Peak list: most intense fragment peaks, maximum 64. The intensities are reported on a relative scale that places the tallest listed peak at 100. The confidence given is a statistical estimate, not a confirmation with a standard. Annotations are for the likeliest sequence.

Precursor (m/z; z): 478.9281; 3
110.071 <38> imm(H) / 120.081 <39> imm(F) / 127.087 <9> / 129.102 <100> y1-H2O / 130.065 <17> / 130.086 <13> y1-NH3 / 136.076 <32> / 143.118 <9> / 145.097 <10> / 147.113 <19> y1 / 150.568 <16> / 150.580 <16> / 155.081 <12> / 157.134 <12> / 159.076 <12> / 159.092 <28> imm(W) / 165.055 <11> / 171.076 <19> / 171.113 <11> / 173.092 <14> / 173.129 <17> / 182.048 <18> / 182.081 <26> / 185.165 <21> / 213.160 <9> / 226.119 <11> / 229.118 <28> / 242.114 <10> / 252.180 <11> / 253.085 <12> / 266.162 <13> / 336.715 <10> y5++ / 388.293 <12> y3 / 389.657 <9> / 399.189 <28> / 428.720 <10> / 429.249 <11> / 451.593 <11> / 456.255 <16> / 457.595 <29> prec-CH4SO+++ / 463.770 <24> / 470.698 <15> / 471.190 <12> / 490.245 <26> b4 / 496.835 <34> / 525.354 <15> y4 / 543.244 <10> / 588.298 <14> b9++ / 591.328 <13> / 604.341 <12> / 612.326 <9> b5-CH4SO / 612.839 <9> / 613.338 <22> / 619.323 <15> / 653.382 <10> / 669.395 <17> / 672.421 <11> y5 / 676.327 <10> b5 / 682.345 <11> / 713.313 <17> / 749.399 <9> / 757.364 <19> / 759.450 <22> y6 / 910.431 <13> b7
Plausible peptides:
  RM[Oxidation]VSWSFHKLK (confidence 99%)
Modifications: oxidation on M2
Molecular formula: C66H103N19O15S
Monoisotopic mass: 1433.7602 Da
Intensity explained: 37%
Cleavages seen: 7 of 10
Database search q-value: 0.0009
Source protein: Fibrinogen beta chain (FGB, P02675)
Taxon: Homo sapiens
Order not shown by the fragments: R1-S4

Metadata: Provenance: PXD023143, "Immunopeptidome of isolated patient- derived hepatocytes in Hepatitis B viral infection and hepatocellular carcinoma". Sample species: Homo sapiens. Recorded for this sample: extract: HLA-I bound peptides (immunoprecipitation). The experiment did not involve protease digestion of the sample. Instrument = Orbitrap Fusion Lumos; fragmentation = HCD.